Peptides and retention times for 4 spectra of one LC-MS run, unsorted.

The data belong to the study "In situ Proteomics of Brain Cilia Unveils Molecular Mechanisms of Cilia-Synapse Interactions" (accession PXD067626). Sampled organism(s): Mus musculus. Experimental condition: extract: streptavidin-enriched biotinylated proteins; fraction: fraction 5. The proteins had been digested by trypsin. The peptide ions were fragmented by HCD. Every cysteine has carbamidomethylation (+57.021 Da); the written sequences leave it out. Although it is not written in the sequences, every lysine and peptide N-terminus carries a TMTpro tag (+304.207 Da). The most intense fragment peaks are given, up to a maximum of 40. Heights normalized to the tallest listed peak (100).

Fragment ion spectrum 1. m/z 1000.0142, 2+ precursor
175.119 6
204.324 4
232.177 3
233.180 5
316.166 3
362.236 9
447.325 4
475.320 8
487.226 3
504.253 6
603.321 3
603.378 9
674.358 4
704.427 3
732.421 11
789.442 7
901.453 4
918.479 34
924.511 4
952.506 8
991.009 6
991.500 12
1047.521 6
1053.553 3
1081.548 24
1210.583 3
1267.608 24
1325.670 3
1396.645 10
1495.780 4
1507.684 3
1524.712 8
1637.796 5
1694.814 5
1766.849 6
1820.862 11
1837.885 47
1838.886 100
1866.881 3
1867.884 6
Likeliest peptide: GLQEGYEPFAVNTNR
Confidence in the match: high
Fragment annotation: 175.119 is y(1) | 504.253 is y(4) | 603.321 is y(5) | 674.358 is y(6) | 918.479 is y(8) | 1047.521 is y(9) | 1210.583 is y(10) | 1267.608 is y(11) | 1396.645 is y(12) | 1524.712 is y(13) | 1637.796 is y(14) | 362.236 is b(1) | 475.320 is b(2) | 603.378 is b(3) | 732.421 is b(4) | 789.442 is b(5) | 952.506 is b(6) | 1081.548 is b(7) | 1325.670 is b(9) | 1495.780 is b(11) | 487.226 is y(4)-NH3 | 901.453 is y(8)-NH3 | 1507.684 is y(13)-NH3 | 447.325 is a(2) | 704.427 is a(4) | 924.511 is a(6) | 1053.553 is a(7) | 991.009 is p-H2O²⁺ | 991.500 is p-NH3²⁺ | 316.166 is internal PFA
Recorded at 57.1 min

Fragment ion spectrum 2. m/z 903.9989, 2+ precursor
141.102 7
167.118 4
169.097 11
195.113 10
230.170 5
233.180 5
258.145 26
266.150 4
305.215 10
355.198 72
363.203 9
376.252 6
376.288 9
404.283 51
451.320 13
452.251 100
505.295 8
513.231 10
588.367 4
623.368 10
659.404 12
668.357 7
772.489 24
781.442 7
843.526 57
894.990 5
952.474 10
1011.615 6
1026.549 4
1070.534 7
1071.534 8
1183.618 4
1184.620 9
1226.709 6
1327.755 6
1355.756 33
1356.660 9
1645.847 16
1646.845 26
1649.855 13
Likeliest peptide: VPSALAPASQEPPPAA
Confidence in the match: high
Fragment annotation: 258.145 is y(3) | 355.198 is y(4) | 452.251 is y(5) | 404.283 is b(1) | 588.367 is b(3) | 659.404 is b(4) | 772.489 is b(5) | 843.526 is b(6) | 1011.615 is b(8) | 1226.709 is b(10) | 1355.756 is b(11) | 376.288 is a(1) | 1327.755 is a(11) | 894.990 is p-H2O²⁺ | 141.102 is internal AP-CO | 167.118 is internal PP-CO | 169.097 is internal AP | 195.113 is internal PP | 266.150 is internal PPA | 363.203 is internal PPPA | 513.231 is internal PASQE | 305.215 is cleaved tag
Recorded at 58.0 min

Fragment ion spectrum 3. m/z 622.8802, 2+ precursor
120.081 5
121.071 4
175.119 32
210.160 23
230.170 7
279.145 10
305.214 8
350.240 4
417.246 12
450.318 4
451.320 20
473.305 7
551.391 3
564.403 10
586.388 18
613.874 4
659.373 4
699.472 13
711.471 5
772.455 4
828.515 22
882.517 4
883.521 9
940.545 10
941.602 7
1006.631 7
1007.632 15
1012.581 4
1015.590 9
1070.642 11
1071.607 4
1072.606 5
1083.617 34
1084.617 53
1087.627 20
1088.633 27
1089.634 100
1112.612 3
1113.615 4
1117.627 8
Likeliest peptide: PALLELER
Confidence in the match: high
Fragment annotation: 175.119 is y(1) | 417.246 is y(3) | 659.373 is y(5) | 772.455 is y(6) | 473.305 is b(2) | 586.388 is b(3) | 699.472 is b(4) | 828.515 is b(5) | 941.602 is b(6) | 1070.642 is b(7) | 613.874 is p-H2O²⁺ | 305.214 is cleaved tag
Recorded at 64.3 min

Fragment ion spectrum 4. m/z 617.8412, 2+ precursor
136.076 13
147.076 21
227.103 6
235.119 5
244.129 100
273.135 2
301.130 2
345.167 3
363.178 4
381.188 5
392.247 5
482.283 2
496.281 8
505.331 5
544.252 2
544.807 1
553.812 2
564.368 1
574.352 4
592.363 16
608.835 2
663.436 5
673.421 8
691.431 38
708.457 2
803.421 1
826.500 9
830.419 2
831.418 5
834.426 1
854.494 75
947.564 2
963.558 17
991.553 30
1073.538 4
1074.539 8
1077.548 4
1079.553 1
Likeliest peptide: SLSVYHPQ
Confidence in the match: high
Fragment annotation: 147.076 is y(1) | 244.129 is y(2) | 381.188 is y(3) | 544.252 is y(4) | 392.247 is b(1) | 505.331 is b(2) | 592.363 is b(3) | 691.431 is b(4) | 854.494 is b(5) | 991.553 is b(6) | 496.281 is b(6)²⁺ | 544.807 is b(7)²⁺ | 227.103 is y(2)-NH3 | 363.178 is y(3)-H2O | 574.352 is b(3)-H2O | 673.421 is b(4)-H2O | 564.368 is a(3) | 663.436 is a(4) | 826.500 is a(5) | 963.558 is a(6) | 608.835 is p-H2O²⁺ | 235.119 is internal HP | 273.135 is internal YH-CO | 301.130 is internal YH | 136.076 is imm(Y)
Recorded at 32.2 min